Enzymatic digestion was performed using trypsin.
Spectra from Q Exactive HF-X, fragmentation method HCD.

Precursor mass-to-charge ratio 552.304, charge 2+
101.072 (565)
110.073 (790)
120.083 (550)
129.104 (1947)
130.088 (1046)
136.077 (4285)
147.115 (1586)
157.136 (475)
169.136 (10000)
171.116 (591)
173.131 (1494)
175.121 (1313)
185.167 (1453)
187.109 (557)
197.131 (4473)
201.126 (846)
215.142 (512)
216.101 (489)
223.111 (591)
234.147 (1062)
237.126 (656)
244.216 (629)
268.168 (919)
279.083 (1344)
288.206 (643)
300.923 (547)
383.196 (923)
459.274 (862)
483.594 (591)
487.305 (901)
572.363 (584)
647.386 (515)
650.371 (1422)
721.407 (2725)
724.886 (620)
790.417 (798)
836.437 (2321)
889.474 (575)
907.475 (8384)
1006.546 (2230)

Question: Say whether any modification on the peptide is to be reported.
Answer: The answer is no.

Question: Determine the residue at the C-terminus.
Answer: R, arginine.

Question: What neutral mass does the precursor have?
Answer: 1102.593 Da, the result of (m/z minus 1.00728) times 2.

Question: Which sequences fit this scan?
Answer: PVADAYAQLR
ID confidence: 99%

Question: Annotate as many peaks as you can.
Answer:
| m/z | ion |
|---|---|
| 169.14 | a2 |
| 907.48 | y8 |
| 197.13 | b2 |
| 136.08 | immonium Y |
| 721.41 | y6 |
| 836.44 | y7 |
| 1006.55 | y9 |
| 650.37 | y5 |
| 175.12 | y1 |
| 383.20 | b4 |
| 268.17 | b3 |
| 487.31 | y4 |
| 288.21 | y2 |
| 171.12 | internal VA |
| 101.07 | immonium Q |

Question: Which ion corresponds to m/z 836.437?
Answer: m/z 836.437 is y7: the last 7 residues (DAYAQLR), charge 1+.

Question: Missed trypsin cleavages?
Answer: Zero missed sites.

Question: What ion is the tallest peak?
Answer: m/z: 169.136 | Ion: a2 | Description: the first 2 residues (PV), charge 1+, minus CO